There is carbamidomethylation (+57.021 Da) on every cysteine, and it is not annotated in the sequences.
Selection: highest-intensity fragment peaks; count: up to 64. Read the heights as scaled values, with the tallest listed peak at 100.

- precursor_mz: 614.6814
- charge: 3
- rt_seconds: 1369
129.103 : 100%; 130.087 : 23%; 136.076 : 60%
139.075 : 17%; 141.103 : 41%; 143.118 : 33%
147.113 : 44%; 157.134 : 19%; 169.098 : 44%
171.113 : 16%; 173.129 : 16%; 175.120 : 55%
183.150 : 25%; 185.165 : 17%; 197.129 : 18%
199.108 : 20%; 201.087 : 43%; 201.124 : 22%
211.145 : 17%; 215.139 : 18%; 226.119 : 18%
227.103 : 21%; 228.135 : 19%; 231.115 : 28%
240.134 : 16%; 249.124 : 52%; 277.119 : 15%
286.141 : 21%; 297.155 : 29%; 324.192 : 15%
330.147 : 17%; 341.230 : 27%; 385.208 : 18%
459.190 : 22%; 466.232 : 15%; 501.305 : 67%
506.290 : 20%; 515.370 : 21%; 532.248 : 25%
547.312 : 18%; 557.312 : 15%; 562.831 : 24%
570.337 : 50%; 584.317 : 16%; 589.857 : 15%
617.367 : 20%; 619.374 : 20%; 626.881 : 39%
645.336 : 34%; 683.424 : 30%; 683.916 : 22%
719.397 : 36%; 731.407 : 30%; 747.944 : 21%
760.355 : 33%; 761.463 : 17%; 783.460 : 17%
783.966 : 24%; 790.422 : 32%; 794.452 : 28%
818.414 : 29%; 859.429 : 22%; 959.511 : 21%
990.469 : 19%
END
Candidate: EFAELIGQRPADIVRK - probable
Formula: C82H136N24O24
Error: +3.5 ppm
Bond coverage: 7 of 15
Protein's organism: Nitrospira moscoviensis
Stretches of unproven order: E1-F2, G7-D12, I13-R15
Assigned peaks:
- y1-H2O, 129.103
- y1-NH3, 130.087
- y1, 147.113
- a2, 249.124
- b2, 277.119
- b3-H2O, 330.147
- b4-H2O, 459.190
- y4, 515.370
- y10^2, 570.337
- y11^2, 626.881
- y12^2, 683.424
- y13^2, 747.944
- y14^2, 783.460
- y14^2+i, 783.966

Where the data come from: Sample species: Nitrospira moscoviensis. Enzymatic digestion was performed using trypsin. The peptides were measured on Q Exactive.